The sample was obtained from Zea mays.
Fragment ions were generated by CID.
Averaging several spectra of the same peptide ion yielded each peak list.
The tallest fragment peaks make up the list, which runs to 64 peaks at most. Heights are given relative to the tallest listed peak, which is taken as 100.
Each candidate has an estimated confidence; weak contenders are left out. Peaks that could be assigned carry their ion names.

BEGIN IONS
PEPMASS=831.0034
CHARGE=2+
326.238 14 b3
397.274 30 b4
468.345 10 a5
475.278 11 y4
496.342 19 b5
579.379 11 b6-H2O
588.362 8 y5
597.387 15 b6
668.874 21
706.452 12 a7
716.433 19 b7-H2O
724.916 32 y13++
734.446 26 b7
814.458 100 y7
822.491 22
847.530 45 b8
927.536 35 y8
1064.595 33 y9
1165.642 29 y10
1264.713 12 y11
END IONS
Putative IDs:
- VLIAVTHIPELNTLK - confident
Elemental formula: C77H133N19O21
Calculated monoisotopic mass: 1659.9923 Da
Backbone bonds with an ion: 9 of 14
Order taken from the database: V1-L2, P9-E10, N12-K15